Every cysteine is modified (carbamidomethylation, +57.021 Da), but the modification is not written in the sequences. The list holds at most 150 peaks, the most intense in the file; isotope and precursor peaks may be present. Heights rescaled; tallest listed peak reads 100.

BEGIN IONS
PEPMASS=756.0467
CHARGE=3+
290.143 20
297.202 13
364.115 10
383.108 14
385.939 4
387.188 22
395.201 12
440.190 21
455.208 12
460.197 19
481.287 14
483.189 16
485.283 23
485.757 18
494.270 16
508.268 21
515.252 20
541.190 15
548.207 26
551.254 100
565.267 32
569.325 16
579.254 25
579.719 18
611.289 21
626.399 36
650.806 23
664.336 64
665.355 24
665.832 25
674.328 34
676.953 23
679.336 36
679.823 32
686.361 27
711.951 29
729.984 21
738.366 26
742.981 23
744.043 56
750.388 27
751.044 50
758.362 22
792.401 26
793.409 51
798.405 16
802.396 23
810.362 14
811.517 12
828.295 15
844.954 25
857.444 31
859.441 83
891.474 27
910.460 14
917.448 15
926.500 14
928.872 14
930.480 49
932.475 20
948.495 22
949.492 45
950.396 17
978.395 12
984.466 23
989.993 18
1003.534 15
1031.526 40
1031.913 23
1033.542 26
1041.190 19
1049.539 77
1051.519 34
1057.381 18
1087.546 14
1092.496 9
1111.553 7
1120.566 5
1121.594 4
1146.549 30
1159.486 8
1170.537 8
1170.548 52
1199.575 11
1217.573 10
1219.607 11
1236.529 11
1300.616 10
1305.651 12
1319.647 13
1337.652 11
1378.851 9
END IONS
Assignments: 481.29 = b5+; 551.25 = y4+; 565.27 = b11-NH3++; 650.81 = b13-H2O++; 664.34 = y5+; 679.34 = b14-H2O++; 679.82 = b14-NH3++; 792.40 = y6+; 859.44 = b8+; 891.47 = y7+; 930.48 = b9+; 948.50 = y8+; 1003.53 = a10+; 1031.53 = b10+; 1049.54 = y9+; 1051.52 = b20-H2O++; 1120.57 = y10+; 1146.55 = b11+; 1199.58 = b12-H2O+; 1217.57 = b12+; 1300.62 = b13-H2O+; 1319.65 = y12-NH3+
Candidate: GGIRPSYQATDATGVQLPCFK (very high)
Chemical formula: C99H156N28O31S
Order not fixed by the main ion series: G1-P5, S6-Q8, P18-K21

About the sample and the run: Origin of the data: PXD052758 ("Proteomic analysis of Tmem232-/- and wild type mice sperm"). The sample analysed here came from Mus musculus. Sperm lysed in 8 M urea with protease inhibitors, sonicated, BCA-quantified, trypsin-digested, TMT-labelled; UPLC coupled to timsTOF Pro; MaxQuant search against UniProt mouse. Digestion enzyme: trypsin. Instrument of acquisition: timsTOF Pro. Fragment peaks have been charge-reduced to 1+ wherever their charge could be determined.